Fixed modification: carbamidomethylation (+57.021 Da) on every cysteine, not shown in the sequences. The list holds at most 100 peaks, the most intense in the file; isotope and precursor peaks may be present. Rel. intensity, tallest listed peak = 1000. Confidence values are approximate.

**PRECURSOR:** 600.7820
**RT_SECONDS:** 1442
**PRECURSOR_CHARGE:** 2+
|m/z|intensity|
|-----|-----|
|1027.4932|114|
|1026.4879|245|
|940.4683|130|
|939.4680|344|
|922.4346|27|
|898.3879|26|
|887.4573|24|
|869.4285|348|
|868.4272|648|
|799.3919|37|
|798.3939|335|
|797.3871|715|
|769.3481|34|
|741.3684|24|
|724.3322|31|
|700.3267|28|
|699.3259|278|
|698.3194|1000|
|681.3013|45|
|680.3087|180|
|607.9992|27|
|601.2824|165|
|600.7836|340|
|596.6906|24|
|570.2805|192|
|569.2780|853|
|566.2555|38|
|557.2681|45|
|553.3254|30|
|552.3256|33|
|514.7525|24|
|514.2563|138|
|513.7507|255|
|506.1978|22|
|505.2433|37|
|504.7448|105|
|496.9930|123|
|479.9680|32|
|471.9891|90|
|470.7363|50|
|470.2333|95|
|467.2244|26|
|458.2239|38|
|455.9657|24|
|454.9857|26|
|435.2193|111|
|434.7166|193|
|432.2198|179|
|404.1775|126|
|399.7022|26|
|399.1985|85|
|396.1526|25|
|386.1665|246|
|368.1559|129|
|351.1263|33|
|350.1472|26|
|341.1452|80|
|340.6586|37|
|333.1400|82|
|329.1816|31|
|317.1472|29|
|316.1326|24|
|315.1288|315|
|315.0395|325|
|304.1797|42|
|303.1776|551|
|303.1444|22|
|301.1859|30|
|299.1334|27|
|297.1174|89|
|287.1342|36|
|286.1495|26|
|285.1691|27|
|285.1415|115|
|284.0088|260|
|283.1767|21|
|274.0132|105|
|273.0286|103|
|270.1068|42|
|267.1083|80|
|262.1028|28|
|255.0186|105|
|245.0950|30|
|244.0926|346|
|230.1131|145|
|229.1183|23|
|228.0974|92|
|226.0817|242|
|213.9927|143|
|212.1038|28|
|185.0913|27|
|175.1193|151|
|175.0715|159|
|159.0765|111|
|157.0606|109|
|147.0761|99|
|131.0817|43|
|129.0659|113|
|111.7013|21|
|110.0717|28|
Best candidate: SSSAAVEHEQR
Est. probability: 99%
Modifications: none
Monoisotopic mass: 1199.5531 Da
Matched intensity: 79%
Organism: Homo sapiens
Assigned peaks:
110.0717 → H immonium
131.0817 → int(SA-CO)
147.0761 → a2
157.0606 → b2-H2O
159.0765 → int(SA)
175.0715 → b2
175.1193 → y1
212.1038 → int(SAA-H2O)
229.1183 → int(VE)
230.1131 → int(SAA)
244.0926 → b3-H2O
245.0950 → b3-H2O M+1
262.1028 → b3
267.1083 → int(EH)
285.1691 → y2-H2O
286.1495 → y2-NH3
303.1776 → y2
304.1797 → y2 M+1
315.1288 → b4-H2O
316.1326 → b4-H2O M+1
317.1472 → int(SSAA)
329.1816 → int(SAAV)
333.1400 → b4
340.6586 → y5-H2O^2
386.1665 → b5-H2O
396.1526 → int(EHE)
399.1985 → y6^2
399.7022 → y6^2 M+1
404.1775 → b5
432.2198 → y3
434.7166 → y7^2
435.2193 → y7^2 M+1
470.2333 → y8^2
470.7363 → y8^2 M+1
504.7448 → y9-H2O^2
505.2433 → y9-H2O^2 M+1
513.7507 → y9^2
514.2563 → y9^2 M+1
557.2681 → y10^2
569.2780 → y4
570.2805 → y4 M+1
600.7836 → prec^2
601.2824 → prec^2 M+1
680.3087 → y5-H2O
681.3013 → y5-NH3
698.3194 → y5
699.3259 → y5 M+1
700.3267 → y5 M+2
769.3481 → b8
797.3871 → y6
798.3939 → y6 M+1
799.3919 → y6 M+2
868.4272 → y7
869.4285 → y7 M+1
898.3879 → b9
922.4346 → y8-NH3
939.4680 → y8
940.4683 → y8 M+1
1026.4879 → y9
1027.4932 → y9 M+1

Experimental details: Source organism: Homo sapiens. The data were collected using HCD fragmentation.